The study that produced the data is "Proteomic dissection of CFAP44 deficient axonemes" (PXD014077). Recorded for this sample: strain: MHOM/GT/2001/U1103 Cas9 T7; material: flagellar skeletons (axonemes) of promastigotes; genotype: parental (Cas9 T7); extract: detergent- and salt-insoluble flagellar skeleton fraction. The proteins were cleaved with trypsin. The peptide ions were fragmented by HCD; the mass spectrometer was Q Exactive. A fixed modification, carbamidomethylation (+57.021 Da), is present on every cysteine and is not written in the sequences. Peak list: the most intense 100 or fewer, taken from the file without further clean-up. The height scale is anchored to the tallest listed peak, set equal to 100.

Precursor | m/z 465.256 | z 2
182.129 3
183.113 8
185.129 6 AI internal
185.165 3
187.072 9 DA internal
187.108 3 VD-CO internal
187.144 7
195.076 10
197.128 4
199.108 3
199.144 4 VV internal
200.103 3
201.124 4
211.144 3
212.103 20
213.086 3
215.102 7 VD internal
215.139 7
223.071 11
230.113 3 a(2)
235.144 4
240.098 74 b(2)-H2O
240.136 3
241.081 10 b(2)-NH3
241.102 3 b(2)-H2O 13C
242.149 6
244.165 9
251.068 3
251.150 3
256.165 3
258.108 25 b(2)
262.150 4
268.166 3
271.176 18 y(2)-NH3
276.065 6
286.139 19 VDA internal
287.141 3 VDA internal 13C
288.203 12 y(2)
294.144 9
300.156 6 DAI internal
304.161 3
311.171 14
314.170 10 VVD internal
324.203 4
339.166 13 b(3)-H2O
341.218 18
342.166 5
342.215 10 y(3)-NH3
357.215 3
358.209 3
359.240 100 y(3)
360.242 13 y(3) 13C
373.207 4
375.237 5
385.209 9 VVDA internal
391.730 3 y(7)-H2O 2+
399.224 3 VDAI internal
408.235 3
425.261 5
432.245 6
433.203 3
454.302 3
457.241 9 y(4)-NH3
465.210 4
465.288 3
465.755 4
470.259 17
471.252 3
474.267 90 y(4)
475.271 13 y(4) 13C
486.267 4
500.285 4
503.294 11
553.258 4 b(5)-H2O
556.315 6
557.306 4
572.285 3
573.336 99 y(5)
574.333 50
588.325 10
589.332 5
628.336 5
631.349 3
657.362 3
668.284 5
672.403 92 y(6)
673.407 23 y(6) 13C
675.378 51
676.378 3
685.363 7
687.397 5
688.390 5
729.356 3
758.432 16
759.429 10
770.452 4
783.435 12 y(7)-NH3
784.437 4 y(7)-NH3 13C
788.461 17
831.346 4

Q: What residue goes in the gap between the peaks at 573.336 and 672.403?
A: The match is valine (V): gap 99.067, residue mass 99.068.

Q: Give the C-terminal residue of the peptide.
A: R (arginine).

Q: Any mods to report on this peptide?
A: None.

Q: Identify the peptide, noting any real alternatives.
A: EQVVDAIR
ID confidence: 99%
Alternative assignments: none close
Likely co-fragmented peptide: AALTAQLSR, charge 2, m/z 465.77; its peaks: b(3) 256.165, y(2) 262.150, b(4) 357.215, y(3) 375.237, y(4) 503.294, y(5) 574.333, y(6) 675.378, y(7) 788.461